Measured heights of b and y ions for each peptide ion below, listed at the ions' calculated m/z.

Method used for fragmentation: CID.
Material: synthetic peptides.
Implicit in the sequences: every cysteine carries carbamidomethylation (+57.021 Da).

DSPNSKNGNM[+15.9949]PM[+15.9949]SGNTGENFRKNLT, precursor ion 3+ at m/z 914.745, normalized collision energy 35
446.754,"0.05" y7++
501.194,"0.05" b5
631.389,"0.05" y5
647.331,"0.09" y11++
675.842,"0.05" y12++
719.358,"0.14" y13++
725.290,"0.14" b14++
743.332,"0.09" b7
778.457,"0.14" y6
782.312,"0.09" b15++
800.353,"0.14" b8
832.836,"0.18" b16++
841.402,"1.00" y15++
861.346,"0.18" b17++
892.500,"0.27" y7
1000.452,"0.23" y18++
1057.473,"0.55" y19++
1061.432,"0.18" b10
1078.564,"0.18" y9
1134.474,"0.09" b21++
1165.037,"0.18" y21++
1179.612,"0.09" y10
1198.521,"0.09" b22++
1222.058,"0.05" y22++
1270.584,"0.09" y23++
1350.676,"0.05" y12

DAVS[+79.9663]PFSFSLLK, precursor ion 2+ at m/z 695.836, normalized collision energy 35
260.197,"0.05" y2
286.140,"0.37" b3
347.710,"0.02" y6++
373.281,"0.26" y3
453.138,"0.04" b4
460.313,"0.04" y4
469.771,"0.02" y8++
550.191,"0.05" b5
553.270,"0.56" y9++
602.804,"0.41" y10++
607.381,"0.06" y5
638.323,"0.21" y11++
1018.392,"1.00" b9
1105.533,"0.80" y9
1131.476,"0.01" b10
1204.601,"0.02" y10
1244.560,"0.03" b11

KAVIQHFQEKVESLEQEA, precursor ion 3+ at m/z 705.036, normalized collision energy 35
347.156,"0.04" y3
412.292,"0.04" b4
476.199,"0.04" y4
540.350,"0.04" b5
541.293,"0.04" b9++
589.283,"0.07" y5
605.341,"0.05" b10++
645.315,"0.04" y11++
654.875,"0.07" b11++
677.409,"0.09" b6
719.396,"0.21" b12++
762.912,"0.05" b13++
805.357,"0.04" y7
819.454,"0.39" b14++
824.478,"0.04" b7
883.975,"0.68" b15++
904.426,"0.04" y8
907.950,"0.02" y15++
948.005,"1.00" b16++
952.536,"0.02" b8
957.484,"0.07" y16++
993.002,"0.23" y17++
1012.526,"0.07" b17++
1081.579,"0.02" b9

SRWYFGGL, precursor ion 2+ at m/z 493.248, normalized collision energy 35
189.123,"0.22" y2
244.140,"0.28" b2
246.145,"0.37" y3
370.679,"0.03" b5++
393.213,"0.86" y4
399.190,"0.06" b6++
427.701,"0.41" b7++
430.220,"0.12" b3
449.732,"0.35" y7++
556.277,"0.08" y5
593.283,"0.99" b4
740.352,"1.00" b5
742.356,"0.32" y6
797.373,"0.60" b6
854.394,"0.67" b7

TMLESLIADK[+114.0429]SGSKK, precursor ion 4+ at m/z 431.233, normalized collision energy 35
147.113,"0.03" y1
233.095,"0.13" b2
312.170,"0.03" y8+++
346.180,"0.02" b3
349.865,"0.19" y9+++
374.719,"0.19" y6++
387.559,"0.04" y10+++
416.570,"0.06" y11+++
419.261,"0.03" y4
459.584,"0.03" y12+++
467.751,"0.47" y8++
475.222,"0.01" b4
497.279,"1.00" y13+++
506.293,"0.01" y5
524.293,"0.54" y9++
525.940,"0.02" b14+++
540.959,"0.06" y14+++
562.254,"0.06" b5
580.835,"0.04" y10++
624.351,"0.30" y11++
675.338,"0.09" b6
688.873,"0.13" y12++

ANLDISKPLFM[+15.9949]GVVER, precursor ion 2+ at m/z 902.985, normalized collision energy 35
299.171,"0.01" b3
403.230,"0.02" y3
414.198,"0.09" b4
483.758,"0.02" y8++
527.282,"0.10" b5
532.284,"0.02" y9++
559.320,"0.03" y5
596.331,"0.05" y10++
614.314,"0.06" b6
639.847,"0.03" y11++
696.389,"0.10" y12++
706.355,"0.03" y6
742.409,"0.04" b7
753.903,"0.03" y13++
810.445,"0.05" y14++
839.462,"0.02" b8
853.424,"0.06" y7
867.466,"0.02" y15++
952.546,"0.01" b9
966.508,"0.02" y8
1063.560,"1.00" y9
1099.615,"0.02" b10
1191.655,"0.11" y10
1278.688,"0.23" y11
1391.771,"0.03" y12
1402.740,"0.02" b13
1506.798,"0.02" y13
1630.851,"0.02" b15

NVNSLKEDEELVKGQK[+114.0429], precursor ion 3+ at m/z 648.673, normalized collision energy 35
214.119,"0.08" b2
261.156,"0.23" y1
328.162,"0.04" b3
337.203,"0.03" y5++
389.214,"0.03" y2
393.745,"0.09" y6++
415.194,"0.03" b4
446.236,"0.27" y3
458.267,"0.05" y7++
515.246,"0.04" b9++
522.788,"0.04" y8++
528.278,"0.06" b5
574.331,"0.46" y4
580.301,"0.31" y9++
636.309,"0.35" b11++
656.373,"0.09" b6
673.399,"0.51" y5
685.844,"0.09" b12++
708.870,"0.09" y11++
749.891,"0.04" b13++
765.412,"0.08" y12++
778.402,"0.05" b14++
785.415,"0.03" b7
786.483,"0.21" y6
808.928,"0.19" y13++
842.431,"0.63" b15++
865.950,"1.00" y14++
900.442,"0.08" b8
915.526,"0.17" y7
1029.485,"0.06" b9
1044.568,"0.01" y8
1158.527,"0.19" b10
1159.595,"0.10" y9
1271.611,"0.05" b11
1370.680,"0.08" b12